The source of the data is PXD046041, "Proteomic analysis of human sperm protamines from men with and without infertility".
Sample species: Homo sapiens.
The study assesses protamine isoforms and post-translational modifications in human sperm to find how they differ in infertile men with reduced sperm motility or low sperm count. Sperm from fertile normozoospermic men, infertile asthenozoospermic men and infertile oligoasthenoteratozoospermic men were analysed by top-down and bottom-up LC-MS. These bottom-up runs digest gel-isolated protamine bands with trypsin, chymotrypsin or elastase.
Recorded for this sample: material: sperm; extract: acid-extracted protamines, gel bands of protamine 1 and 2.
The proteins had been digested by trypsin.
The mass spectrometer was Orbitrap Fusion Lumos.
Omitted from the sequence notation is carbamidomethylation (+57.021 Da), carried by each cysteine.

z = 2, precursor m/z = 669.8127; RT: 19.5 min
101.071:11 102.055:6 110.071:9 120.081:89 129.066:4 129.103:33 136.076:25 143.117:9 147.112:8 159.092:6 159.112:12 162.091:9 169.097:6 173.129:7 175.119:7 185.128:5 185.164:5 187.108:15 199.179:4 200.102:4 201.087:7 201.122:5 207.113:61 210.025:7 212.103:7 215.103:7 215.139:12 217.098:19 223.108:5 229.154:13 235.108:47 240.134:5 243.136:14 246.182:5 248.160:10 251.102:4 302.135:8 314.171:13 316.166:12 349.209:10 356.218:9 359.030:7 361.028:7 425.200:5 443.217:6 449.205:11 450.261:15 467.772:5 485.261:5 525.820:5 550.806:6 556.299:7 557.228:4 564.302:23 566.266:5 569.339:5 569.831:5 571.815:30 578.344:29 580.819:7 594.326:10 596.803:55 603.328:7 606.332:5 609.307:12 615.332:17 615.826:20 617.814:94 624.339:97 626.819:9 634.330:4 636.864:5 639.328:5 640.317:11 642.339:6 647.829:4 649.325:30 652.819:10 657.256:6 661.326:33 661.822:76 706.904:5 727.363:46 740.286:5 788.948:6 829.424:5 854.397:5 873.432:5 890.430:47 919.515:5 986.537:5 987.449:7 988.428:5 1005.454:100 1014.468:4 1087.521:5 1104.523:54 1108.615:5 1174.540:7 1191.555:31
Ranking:
  FSVDYYNTTTK	firm
Modifications: none
Elemental formula: C61H87N13O21
Calculated mass: 1337.6139 Da
Error: -2.3 ppm
Share of listed intensity explained: 42%
Backbone bonds with an ion: 10 of 10
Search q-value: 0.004
Taxon: Homo sapiens
Residues the ladder does not order: none
Ions assigned: 120.081 is F immonium, 129.103 is y1-H2O, 136.076 is Y immonium, 147.112 is y1, 207.113 is a2, 217.098 is b2-H2O, 235.108 is b2, 248.160 is y2, 302.135 is SVD internal, 316.166 is b3-H2O, 349.209 is y3, 449.205 is b4, 450.261 is y4, 564.302 is y5, 727.363 is y6, 890.430 is y7, 987.449 is y8-H2O, 988.428 is y8-NH3, 1005.454 is y8, 1104.523 is y9, 1174.540 is y10-NH3, 1191.555 is y10